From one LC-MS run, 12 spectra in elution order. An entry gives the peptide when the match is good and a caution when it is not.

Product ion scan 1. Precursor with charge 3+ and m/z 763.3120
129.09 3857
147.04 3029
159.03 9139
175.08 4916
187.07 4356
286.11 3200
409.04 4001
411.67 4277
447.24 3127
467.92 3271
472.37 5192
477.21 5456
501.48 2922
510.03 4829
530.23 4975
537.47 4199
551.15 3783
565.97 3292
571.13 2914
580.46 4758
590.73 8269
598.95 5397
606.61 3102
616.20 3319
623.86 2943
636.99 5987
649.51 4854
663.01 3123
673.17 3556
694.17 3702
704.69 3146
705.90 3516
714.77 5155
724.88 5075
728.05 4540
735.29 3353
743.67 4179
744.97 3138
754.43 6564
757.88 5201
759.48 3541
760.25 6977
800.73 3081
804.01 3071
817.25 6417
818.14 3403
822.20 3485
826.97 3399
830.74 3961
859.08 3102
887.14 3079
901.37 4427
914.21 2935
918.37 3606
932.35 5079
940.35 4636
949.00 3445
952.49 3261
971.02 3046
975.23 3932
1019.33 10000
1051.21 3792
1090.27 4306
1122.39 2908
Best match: WSSEM[+15.9949]NAMSSAASN[+0.9840]GSSNTSHK (confidence 70%); or WSSEMNAM[+15.9949]SSAASN[+0.9840]GSSNTSHK (confidence 20%)
The fragments leave the site open.
Fragment ions (top candidate):
m/z 147.04: y1
m/z 159.03: immonium W
m/z 673.17: y6
m/z 760.25: y7
m/z 817.25: y8
m/z 818.14: y8 M+1
m/z 822.20: b7
m/z 914.21: y9-H2O
m/z 932.35: y9
m/z 1019.33: y10
m/z 1051.21: y21++

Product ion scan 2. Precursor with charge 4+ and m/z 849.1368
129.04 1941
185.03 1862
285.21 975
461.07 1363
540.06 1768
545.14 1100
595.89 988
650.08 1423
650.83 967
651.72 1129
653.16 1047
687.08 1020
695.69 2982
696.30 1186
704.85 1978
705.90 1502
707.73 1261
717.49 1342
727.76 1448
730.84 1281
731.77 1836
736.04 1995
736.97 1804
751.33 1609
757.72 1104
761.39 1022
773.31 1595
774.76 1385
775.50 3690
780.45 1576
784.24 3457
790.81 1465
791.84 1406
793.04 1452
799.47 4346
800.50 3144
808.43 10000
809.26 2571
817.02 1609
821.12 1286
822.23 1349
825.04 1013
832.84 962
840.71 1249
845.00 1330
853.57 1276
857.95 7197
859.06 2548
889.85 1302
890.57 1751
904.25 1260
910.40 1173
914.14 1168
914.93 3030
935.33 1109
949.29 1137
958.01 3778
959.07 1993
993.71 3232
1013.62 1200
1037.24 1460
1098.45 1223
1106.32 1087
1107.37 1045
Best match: GPSPNTHTTGGVTNSASLVGSGNN[+0.9840]SGHSGNANANEK (confidence 40%); or GPSPNTHTTGGVTNSASLVGSGN[+0.9840]NSGHSGNANANEK (confidence 40%)
The fragments leave the site open.
Fragment ions (top candidate):
m/z 129.04: y1-H2O
m/z 461.07: y4
m/z 650.83: y13++
m/z 704.85: b15++
m/z 784.24: b17++
m/z 808.43: y17++
m/z 840.71: b18++
m/z 857.95: y18++
m/z 889.85: b19++
m/z 904.25: y9
m/z 958.01: y20++
m/z 993.71: y21++
m/z 1037.24: y22++
m/z 1098.45: y11
m/z 1106.32: b12

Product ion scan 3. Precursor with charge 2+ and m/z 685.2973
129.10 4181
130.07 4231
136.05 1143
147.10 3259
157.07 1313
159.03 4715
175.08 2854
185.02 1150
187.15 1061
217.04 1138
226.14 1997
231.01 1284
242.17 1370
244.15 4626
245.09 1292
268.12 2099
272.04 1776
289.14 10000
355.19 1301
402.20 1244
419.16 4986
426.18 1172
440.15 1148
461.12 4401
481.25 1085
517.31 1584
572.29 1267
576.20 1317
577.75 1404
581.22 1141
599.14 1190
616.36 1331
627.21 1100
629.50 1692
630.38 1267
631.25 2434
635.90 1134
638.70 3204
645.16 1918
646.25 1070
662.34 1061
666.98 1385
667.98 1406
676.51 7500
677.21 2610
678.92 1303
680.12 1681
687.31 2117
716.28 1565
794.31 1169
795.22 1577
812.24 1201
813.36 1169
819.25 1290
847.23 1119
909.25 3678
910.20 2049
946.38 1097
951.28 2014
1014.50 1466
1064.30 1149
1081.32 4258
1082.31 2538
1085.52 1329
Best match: RFDGFGNN[+0.9840]GDNR (confidence 99%)
Order taken from the database: R1-D3, G4-G6, G9-D10
Fragment ions:
m/z 129.10: a1
m/z 157.07: y1-H2O
m/z 175.08: y1
m/z 272.04: y2-NH3
m/z 289.14: y2
m/z 419.16: b3
m/z 461.12: y4
m/z 576.20: y5
m/z 676.51: parent-H2O++
m/z 680.12: b6
m/z 794.31: b7
m/z 909.25: b8
m/z 910.20: b8 M+1
m/z 951.28: y9
m/z 1064.30: b10-NH3
m/z 1081.32: b10
m/z 1082.31: b10 M+1

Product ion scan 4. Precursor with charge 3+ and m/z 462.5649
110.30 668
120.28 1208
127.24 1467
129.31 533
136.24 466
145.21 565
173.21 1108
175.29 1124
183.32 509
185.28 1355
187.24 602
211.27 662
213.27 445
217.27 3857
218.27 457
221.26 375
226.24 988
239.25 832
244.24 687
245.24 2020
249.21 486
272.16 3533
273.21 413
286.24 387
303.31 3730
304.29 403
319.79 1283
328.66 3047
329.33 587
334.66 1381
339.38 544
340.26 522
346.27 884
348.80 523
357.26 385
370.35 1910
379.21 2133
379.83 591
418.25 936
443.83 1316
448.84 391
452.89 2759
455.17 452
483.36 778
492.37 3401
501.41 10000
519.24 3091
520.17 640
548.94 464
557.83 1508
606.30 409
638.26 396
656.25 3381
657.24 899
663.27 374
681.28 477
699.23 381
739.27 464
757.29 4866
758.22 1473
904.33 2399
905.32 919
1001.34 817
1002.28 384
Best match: GDVLPFTHTN[+0.9840]GAR (confidence 98%)
Order taken from the database: G1-D2, G11-A12
Fragment ions:
m/z 120.28: immonium F
m/z 145.21: a2
m/z 173.21: b2
m/z 175.29: y1
m/z 244.24: a3
m/z 272.16: b3
m/z 286.24: y3-NH3
m/z 303.31: y3
m/z 319.79: y6-H2O++
m/z 328.66: y6++
m/z 334.66: y9+++
m/z 370.35: y7-H2O++
m/z 379.21: y7++
m/z 418.25: y4
m/z 443.83: y12+++ or y8-H2O++
m/z 452.89: y8++
m/z 492.37: y9-H2O++
m/z 501.41: y9++
m/z 519.24: y5
m/z 520.17: y5 M+1
m/z 557.83: y10++
m/z 606.30: b12++
m/z 656.25: y6
m/z 657.24: y6 M+1
m/z 757.29: y7
m/z 758.22: y7 M+1
m/z 904.33: y8
m/z 905.32: y8 M+1
m/z 1001.34: y9
m/z 1002.28: y9 M+1

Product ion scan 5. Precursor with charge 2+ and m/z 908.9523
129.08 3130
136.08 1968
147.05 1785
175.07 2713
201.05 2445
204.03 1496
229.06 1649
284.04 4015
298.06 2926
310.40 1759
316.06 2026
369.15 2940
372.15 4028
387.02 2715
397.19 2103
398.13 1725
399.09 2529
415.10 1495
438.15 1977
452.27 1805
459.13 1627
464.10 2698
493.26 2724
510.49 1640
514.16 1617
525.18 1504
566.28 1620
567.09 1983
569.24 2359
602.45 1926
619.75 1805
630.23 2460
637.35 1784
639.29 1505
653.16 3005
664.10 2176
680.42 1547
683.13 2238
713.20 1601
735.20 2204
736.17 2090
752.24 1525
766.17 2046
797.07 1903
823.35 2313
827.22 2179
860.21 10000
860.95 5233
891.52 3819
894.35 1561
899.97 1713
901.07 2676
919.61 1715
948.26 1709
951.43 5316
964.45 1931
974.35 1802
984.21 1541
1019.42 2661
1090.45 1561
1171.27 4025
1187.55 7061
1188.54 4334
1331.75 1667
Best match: VESVAGSTLLASSTDN[+0.9840]HK (confidence 98%)
Order taken from the database: V1-E2, A5-S7, T8-L10, A11-T14
Fragment ions:
m/z 129.08: y1-H2O
m/z 147.05: y1
m/z 201.05: a2
m/z 229.06: b2
m/z 284.04: y2
m/z 298.06: b3-H2O
m/z 316.06: b3
m/z 397.19: b4-H2O
m/z 399.09: y3
m/z 415.10: b4
m/z 514.16: y4
m/z 525.18: b6-H2O
m/z 630.23: b7
m/z 713.20: b8-H2O
m/z 860.21: y8
m/z 899.97: parent-H2O++
m/z 1187.55: y11
m/z 1188.54: y11 M+1

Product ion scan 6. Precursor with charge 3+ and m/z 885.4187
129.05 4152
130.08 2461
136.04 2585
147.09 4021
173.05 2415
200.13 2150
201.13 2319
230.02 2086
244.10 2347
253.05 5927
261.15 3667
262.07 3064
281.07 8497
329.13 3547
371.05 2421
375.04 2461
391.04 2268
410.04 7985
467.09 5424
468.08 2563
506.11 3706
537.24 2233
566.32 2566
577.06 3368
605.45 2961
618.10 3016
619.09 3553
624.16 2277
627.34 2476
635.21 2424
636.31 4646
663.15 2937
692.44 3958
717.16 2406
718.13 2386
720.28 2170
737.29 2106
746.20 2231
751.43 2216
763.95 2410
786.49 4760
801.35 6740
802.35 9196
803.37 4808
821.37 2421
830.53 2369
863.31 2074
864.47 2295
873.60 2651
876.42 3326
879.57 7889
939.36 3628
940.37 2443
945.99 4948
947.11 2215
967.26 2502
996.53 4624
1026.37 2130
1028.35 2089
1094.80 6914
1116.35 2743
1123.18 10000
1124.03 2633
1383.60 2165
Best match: C[+39.9949]HEGPVTGLSLHPTGDYLLSTSSDK (confidence 75%)
Fragment ions:
m/z 129.05: y1-H2O
m/z 136.04: immonium Y
m/z 147.09: y1
m/z 244.10: y2-H2O
m/z 253.05: a2
m/z 262.07: y2
m/z 281.07: b2
m/z 410.04: b3
m/z 467.09: b4
m/z 537.24: y5
m/z 624.16: y6
m/z 627.34: b12-H2O++
m/z 636.31: b12++
m/z 663.15: b6
m/z 692.44: y13++
m/z 720.28: y7-NH3
m/z 737.29: y7
m/z 746.20: b7-H2O
m/z 763.95: b15++
m/z 821.37: b8 or b16++
m/z 879.57: parent-H2O+++
m/z 945.99: y18++
m/z 996.53: y19++
m/z 1094.80: y21++
m/z 1123.18: y22++
m/z 1383.60: y13

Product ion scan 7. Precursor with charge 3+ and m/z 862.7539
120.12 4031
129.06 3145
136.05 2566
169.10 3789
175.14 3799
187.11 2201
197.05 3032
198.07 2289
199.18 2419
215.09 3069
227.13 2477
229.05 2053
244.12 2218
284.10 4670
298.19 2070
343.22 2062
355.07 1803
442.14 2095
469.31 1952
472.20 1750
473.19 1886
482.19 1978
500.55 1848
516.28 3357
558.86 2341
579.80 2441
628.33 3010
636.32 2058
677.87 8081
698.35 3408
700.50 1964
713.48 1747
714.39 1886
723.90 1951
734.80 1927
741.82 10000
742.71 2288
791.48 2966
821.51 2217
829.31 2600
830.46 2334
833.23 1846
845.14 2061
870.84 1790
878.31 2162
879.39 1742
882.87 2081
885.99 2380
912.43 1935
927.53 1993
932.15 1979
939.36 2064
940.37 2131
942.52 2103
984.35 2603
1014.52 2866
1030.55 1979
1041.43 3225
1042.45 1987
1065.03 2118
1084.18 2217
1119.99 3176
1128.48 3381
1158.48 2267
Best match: AGSAN[+0.9840]GC[+57.0215]LNVSSLPVTDLMC[+57.0215]LHLR (confidence 80%); or AGSANGC[+57.0215]LN[+0.9840]VSSLPVTDLMC[+57.0215]LHLR (confidence 5%)
Fragment ions (top candidate):
m/z 129.06: b2
m/z 175.14: y1
m/z 442.14: b6-NH3
m/z 579.80: y9++
m/z 677.87: y11++
m/z 698.35: y5
m/z 734.80: y12++
m/z 821.51: y14++
m/z 829.31: y6
m/z 942.52: y7
m/z 1014.52: b11-H2O
m/z 1065.03: y18++
m/z 1158.48: y9

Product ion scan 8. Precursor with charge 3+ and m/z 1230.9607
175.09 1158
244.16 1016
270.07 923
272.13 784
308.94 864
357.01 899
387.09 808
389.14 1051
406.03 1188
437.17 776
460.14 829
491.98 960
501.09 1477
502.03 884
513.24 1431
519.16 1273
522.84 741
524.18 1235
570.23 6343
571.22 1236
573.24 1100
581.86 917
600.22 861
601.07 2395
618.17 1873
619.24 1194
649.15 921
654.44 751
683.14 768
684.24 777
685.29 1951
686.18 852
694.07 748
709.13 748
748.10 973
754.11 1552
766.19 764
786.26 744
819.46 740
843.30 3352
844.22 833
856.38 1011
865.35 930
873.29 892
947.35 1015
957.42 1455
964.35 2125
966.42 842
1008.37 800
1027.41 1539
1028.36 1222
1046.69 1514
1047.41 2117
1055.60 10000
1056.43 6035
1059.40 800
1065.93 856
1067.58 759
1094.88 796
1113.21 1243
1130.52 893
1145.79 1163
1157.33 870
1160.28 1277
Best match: NSFGLVPASPMQAAPLPPNQSIEVSMALGTN[+0.9840]GPIQR (confidence 85%)
Order taken from the database: N1-G4, P7-S9, P10-L16, P17-M26, A27-L28, G29-T30, P33-Q35
Fragment ions:
m/z 175.09: y1
m/z 406.03: b4
m/z 437.17: b9++
m/z 501.09: b5-H2O
m/z 513.24: y4
m/z 519.16: b5
m/z 570.23: y5
m/z 571.22: y5 M+1
m/z 600.22: b6-H2O
m/z 618.17: b6
m/z 685.29: y6
m/z 686.18: y6 M+1
m/z 843.30: y8
m/z 844.22: y8 M+1
m/z 873.29: b9
m/z 1027.41: y10
m/z 1028.36: y10 M+1
m/z 1055.60: y20++

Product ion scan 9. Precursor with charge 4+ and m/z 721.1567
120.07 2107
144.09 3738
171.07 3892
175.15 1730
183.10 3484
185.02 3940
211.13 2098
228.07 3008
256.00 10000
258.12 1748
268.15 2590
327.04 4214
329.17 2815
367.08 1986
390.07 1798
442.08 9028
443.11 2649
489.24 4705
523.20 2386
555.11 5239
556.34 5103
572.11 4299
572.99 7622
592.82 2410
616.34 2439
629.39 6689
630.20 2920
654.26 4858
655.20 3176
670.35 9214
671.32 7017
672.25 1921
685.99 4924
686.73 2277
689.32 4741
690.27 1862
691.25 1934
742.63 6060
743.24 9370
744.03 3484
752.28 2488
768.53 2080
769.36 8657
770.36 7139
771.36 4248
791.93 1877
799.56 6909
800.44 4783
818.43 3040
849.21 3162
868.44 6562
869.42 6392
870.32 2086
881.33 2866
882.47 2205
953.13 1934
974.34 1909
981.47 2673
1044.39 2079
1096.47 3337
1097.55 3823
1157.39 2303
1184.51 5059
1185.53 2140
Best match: GLVIDHC[+57.0215]HLVILNIVPLGVESLVTNR via the M+1 peak (confidence 60%); or GLVIDHC[+57.0215]HLVILN[+0.9840]IVPLGVESLVTNR (confidence 25%)
The extra dalton could be deamidation or an isotope peak.
Fragment ions (top candidate):
m/z 171.07: b2
m/z 175.15: y1
m/z 390.07: y3
m/z 489.24: y4
m/z 523.20: b9++
m/z 572.99: b10++
m/z 592.82: y11++ or b16-H2O+++
m/z 629.39: b11++
m/z 685.99: b12++
m/z 689.32: y6
m/z 690.27: y6 M+1
m/z 743.24: b13++
m/z 799.56: b14++
m/z 818.43: y7
m/z 849.21: b15++
m/z 974.34: y9
m/z 1096.47: b20++
m/z 1184.51: y11
m/z 1185.53: y11 M+1

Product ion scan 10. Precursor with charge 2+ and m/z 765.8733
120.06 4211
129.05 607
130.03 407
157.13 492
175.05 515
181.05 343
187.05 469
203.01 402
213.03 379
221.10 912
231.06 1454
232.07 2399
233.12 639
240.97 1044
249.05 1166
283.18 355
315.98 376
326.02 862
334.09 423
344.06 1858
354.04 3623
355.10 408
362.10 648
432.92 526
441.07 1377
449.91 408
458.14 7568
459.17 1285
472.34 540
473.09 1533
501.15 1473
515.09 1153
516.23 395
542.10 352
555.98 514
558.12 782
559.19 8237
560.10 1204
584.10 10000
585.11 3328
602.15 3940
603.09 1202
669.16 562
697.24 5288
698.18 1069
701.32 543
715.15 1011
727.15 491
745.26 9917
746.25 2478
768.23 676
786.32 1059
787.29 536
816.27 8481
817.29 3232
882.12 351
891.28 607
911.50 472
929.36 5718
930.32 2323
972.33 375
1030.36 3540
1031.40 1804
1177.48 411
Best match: C[+39.9949]PIFTLAWTPEGR (confidence 75%)
Fragment ions:
m/z 120.06: immonium F
m/z 175.05: y1
m/z 213.03: a2
m/z 232.07: y2
m/z 240.97: b2
m/z 326.02: a3
m/z 344.06: y3-NH3
m/z 354.04: b3
m/z 355.10: b3 M+1
m/z 441.07: y4-NH3
m/z 458.14: y4
m/z 459.17: y4 M+1
m/z 473.09: a4
m/z 501.15: b4
m/z 542.10: y5-NH3
m/z 559.19: y5
m/z 560.10: y5 M+1
m/z 584.10: b5-H2O
m/z 585.11: b5-H2O M+1
m/z 602.15: b5
m/z 603.09: b5 M+1
m/z 697.24: b6-H2O
m/z 698.18: b6-H2O M+1
m/z 715.15: b6
m/z 745.26: y6
m/z 746.25: y6 M+1
m/z 768.23: b7-H2O
m/z 786.32: b7
m/z 787.29: b7 M+1
m/z 816.27: y7
m/z 817.29: y7 M+1
m/z 911.50: y8-H2O
m/z 929.36: y8
m/z 930.32: y8 M+1
m/z 972.33: b8
m/z 1030.36: y9
m/z 1031.40: y9 M+1
m/z 1177.48: y10

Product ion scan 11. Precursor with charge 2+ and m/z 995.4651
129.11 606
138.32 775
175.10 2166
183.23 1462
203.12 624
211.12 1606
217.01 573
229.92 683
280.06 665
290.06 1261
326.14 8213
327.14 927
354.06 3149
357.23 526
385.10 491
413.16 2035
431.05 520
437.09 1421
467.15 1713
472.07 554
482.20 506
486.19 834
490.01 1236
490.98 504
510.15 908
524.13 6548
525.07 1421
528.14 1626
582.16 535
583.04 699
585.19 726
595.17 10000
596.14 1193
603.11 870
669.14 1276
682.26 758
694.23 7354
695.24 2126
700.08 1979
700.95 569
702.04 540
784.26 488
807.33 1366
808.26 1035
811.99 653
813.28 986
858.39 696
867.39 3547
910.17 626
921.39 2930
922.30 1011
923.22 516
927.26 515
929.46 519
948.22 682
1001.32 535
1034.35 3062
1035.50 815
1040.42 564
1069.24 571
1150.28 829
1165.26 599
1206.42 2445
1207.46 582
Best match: C[+39.9949]LPLDSDGDLNIVASFDR (confidence 70%)
Fragment ions:
m/z 175.10: y1
m/z 290.06: y2
m/z 326.14: a3
m/z 354.06: b3
m/z 437.09: y3
m/z 467.15: b4
m/z 524.13: y4
m/z 525.07: y4 M+1
m/z 582.16: b5
m/z 595.17: y5
m/z 596.14: y5 M+1
m/z 669.14: b6
m/z 694.23: y6
m/z 695.24: y6 M+1
m/z 784.26: b7
m/z 807.33: y7
m/z 813.28: a8
m/z 867.39: y16++
m/z 921.39: y8
m/z 922.30: y8 M+1
m/z 1034.35: y9
m/z 1035.50: y9 M+1
m/z 1069.24: b10
m/z 1206.42: y11
m/z 1207.46: y11 M+1

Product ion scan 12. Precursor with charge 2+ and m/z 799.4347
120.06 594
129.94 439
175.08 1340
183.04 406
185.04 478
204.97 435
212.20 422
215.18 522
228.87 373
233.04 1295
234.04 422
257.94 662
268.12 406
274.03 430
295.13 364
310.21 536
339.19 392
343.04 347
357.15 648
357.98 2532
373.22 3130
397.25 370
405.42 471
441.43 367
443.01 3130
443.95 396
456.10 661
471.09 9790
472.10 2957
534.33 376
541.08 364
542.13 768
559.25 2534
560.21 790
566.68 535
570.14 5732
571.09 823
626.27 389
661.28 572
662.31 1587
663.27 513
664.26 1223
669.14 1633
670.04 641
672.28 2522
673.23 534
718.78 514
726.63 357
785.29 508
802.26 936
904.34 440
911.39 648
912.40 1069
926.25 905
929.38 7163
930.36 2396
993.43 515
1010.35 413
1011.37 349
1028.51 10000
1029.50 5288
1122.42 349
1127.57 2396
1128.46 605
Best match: C[+39.9949]VDLVVQELSVVVR (confidence 70%)
Fragment ions:
m/z 175.08: y1
m/z 274.03: y2
m/z 357.98: b3
m/z 373.22: y3
m/z 443.01: a4
m/z 471.09: b4
m/z 559.25: y5
m/z 560.21: y5 M+1
m/z 570.14: b5
m/z 571.09: b5 M+1
m/z 669.14: b6
m/z 670.04: b6 M+1
m/z 672.28: y6
m/z 673.23: y6 M+1
m/z 911.39: y8-H2O
m/z 912.40: y8-NH3
m/z 926.25: b8
m/z 929.38: y8
m/z 930.36: y8 M+1
m/z 1028.51: y9
m/z 1029.50: y9 M+1
m/z 1127.57: y10
m/z 1128.46: y10 M+1

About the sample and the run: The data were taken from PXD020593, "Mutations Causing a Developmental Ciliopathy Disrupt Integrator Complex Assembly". The study covers Drosophila melanogaster and Homo sapiens. Conditions of this sample: strain: S2. Digestion: trypsin. Acquired on Orbitrap Fusion. Fragment masses are of low resolution, good to about 0.5 m/z.